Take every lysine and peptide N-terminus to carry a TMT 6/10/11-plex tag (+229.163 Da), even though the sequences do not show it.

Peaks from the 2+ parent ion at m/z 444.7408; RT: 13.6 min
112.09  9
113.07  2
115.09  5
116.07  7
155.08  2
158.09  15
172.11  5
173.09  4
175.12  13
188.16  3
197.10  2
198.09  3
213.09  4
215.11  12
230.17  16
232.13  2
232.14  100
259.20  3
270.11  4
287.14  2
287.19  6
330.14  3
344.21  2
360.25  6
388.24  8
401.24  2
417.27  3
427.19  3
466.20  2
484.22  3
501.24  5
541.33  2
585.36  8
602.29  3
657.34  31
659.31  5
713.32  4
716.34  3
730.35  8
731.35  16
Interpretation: GTGPDGR, 80%; or something unlisted, 20%
Precursor neutral mass: 887.467 Da
Fragment assignments:
- 175.12: y1
- 232.14: y2
- 501.24: y5
- 602.29: y6
- 287.19: b1
- 388.24: b2
- 657.34: b5
- 158.09: y1-NH3
- 215.11: y2-NH3
- 330.14: y3-NH3
- 427.19: y4-NH3
- 484.22: y5-NH3
- 259.20: a1
- 360.25: a2
- 417.27: a3
- 155.08: int(GP)
- 213.09: int(PD)
- 270.11: int(GPD)
- 112.09: Imm-R-NH3
- 230.17: tag ion

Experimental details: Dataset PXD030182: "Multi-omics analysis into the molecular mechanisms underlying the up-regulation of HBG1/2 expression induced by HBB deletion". Taxon: Homo sapiens. The study asks how homozygous knockout of HBB in the human erythroid progenitor cell line HUDEP2 leads to up-regulation of HBG1/2 (fetal globin). Wild-type and HBB-knockout cells (three biological replicates each) were compared by ATAC-seq, RNA-seq, TMT-labelled proteomics and TiO2-enriched phosphoproteomics. Recorded for this sample: strain: HUDEP2; material: cells; mixed conditions: wild type and HBB knockout. Cleavage enzyme: trypsin. Note that the data were acquired on LTQ Orbitrap with HCD fragmentation.